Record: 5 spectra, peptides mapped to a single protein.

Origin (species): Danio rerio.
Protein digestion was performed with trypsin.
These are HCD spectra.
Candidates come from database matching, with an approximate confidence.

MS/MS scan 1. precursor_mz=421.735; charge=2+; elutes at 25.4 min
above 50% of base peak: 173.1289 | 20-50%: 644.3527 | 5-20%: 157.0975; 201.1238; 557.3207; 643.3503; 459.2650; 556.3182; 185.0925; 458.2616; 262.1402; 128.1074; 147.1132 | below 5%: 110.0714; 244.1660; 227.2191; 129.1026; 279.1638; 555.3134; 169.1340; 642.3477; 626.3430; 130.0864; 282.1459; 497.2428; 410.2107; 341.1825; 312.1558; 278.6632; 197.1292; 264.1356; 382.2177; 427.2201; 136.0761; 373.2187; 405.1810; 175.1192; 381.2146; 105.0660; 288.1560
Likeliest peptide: SISPPVDK
Posterior probability: 0.98
Peak assignments: y(1) 147.1132, y(2) 262.1402, y(4) 458.2616, y(5) 555.3134, y(6) 642.3477, b(2) 201.1238, b(3) 288.1560, y(1)-H2O 129.1026, y(1)-NH3 130.0864, a(2) 173.1289, int. SP-CO 157.0975, int. PV-CO 169.1340, int. SP 185.0925, int. PV 197.1292, int. SPP-H2O 264.1356, int. SPP 282.1459, int. PVD 312.1558, int. SPPV 381.2146

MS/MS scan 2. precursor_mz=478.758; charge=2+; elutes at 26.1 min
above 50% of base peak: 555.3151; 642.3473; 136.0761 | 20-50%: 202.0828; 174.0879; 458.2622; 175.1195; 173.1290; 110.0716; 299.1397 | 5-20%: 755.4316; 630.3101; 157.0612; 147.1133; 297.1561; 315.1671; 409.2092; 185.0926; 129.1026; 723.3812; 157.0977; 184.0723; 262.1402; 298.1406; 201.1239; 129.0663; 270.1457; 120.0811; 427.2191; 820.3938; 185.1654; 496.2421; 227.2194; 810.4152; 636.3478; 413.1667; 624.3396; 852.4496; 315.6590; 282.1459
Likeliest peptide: NSISPPVDK
Posterior probability: 0.99
Peak assignments: y(1) 147.1133, y(2) 262.1402, y(4) 458.2622, y(5) 555.3151, y(6) 642.3473, y(7) 755.4316, b(2) 202.0828, b(3) 315.1671, y(1)-H2O 129.1026, y(6)-H2O 624.3396, b(2)-H2O 184.0723, b(3)-H2O 297.1561, b(3)-NH3 298.1406, a(2) 174.0879, int. SP-CO 157.0977, int. SI-CO 173.1290, int. SP 185.0926, int. SI 201.1239, int. SPP 282.1459, int. PPVD 409.2092

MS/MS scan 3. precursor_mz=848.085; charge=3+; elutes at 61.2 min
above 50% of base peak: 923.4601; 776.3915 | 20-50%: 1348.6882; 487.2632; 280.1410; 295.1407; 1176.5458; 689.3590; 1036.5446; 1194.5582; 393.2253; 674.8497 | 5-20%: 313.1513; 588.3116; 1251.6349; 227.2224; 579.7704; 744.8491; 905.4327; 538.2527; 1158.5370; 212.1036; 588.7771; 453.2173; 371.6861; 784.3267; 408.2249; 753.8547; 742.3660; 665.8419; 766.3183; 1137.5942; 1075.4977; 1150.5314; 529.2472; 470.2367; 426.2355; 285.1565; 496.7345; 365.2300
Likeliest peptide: AAHLPHDYSTTPGGTLFSTTPGGTR
Posterior probability: 0.99
Peak assignments: y(5) 487.2632, y(6) 588.3116, y(7) 689.3590, y(8) 776.3915, y(9) 923.4601, y(10) 1036.5446, y(11) 1137.5942, y(13) 1251.6349, y(14) 1348.6882, y(14)(2+) 674.8497, b(3) 280.1410, b(4) 393.2253, b(7) 742.3660, b(7)(2+) 371.6861, b(8) 905.4327, b(8)(2+) 453.2173, b(9)(2+) 496.7345, b(11) 1194.5582, b(15)(2+) 753.8547, y(5)-NH3 470.2367, y(14)-H2O(2+) 665.8419, b(10)-H2O(2+) 538.2527, b(11)-H2O 1176.5458, b(11)-H2O(2+) 588.7771, b(15)-H2O(2+) 744.8491, a(4) 365.2300, int. PGG 212.1036, int. TPGG 313.1513, int. PGGTL 426.2355

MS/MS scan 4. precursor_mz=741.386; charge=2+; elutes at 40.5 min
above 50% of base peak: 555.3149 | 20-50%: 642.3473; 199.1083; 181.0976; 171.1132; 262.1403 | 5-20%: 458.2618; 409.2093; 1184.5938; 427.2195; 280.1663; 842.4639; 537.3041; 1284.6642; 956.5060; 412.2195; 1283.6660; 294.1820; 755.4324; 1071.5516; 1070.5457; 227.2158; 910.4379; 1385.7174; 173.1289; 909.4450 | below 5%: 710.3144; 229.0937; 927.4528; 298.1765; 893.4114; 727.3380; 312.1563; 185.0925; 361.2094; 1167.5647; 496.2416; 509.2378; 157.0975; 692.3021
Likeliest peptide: PTVNNNSISPPVDK
Posterior probability: 0.99
Peak assignments: y(2) 262.1403, y(3) 361.2094, y(4) 458.2618, y(5) 555.3149, y(6) 642.3473, y(7) 755.4324, y(8) 842.4639, y(9) 956.5060, y(10) 1070.5457, y(11) 1184.5938, y(12) 1283.6660, b(2) 199.1083, b(3) 298.1765, b(4) 412.2195, b(7) 727.3380, b(9) 927.4528, y(5)-H2O 537.3041, y(11)-NH3 1167.5647, b(2)-H2O 181.0976, b(3)-H2O 280.1663, b(5)-NH3 509.2378, b(7)-NH3 710.3144, b(9)-H2O 909.4450, a(2) 171.1132, int. SP-CO 157.0975, int. SP 185.0925, int. NN 229.0937, int. PPV 294.1820, int. PVD 312.1563, int. PPVD 409.2093, y(10)+i 1071.5516, y(12)+i 1284.6642

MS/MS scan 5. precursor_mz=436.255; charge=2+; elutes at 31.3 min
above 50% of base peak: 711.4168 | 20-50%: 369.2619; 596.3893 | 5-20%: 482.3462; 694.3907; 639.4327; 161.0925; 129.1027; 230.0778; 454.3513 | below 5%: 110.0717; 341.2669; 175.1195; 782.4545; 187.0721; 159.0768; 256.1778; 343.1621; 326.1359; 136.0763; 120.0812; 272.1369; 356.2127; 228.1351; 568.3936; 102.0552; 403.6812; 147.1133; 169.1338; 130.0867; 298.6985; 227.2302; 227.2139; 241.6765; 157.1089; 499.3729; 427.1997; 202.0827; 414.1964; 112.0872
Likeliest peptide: RVILNDAA
Posterior probability: 0.99
Peak assignments: y(2) 161.0925, b(2) 256.1778, b(3) 369.2619, b(4) 482.3462, b(4)(2+) 241.6765, b(5) 596.3893, b(5)(2+) 298.6985, b(6) 711.4168, b(6)(2+) 356.2127, b(7) 782.4545, b(6)-NH3 694.3907, a(3) 341.2669, a(4) 454.3513, a(5) 568.3936, int. DA-CO 159.0768, int. DA 187.0721, int. ND-CO 202.0827, int. LN 228.1351, int. ND 230.0778, int. LND 343.1621, int. LNDA 414.1964, Imm-R-NH3 112.0872

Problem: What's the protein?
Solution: Eukaryotic translation initiation factor 4E-binding protein 1 (eif4ebp1, Q6PFS8).

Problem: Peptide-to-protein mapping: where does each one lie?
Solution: RVILNDAA (18-25), AAHLPHDYSTTPGGTLFSTTPGGTR (24-48), PTVNNNSISPPVDK (95-108), NSISPPVDK (100-108), SISPPVDK (101-108).

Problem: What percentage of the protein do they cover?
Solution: The coverage comes to 45 of 120 residues, or 38%.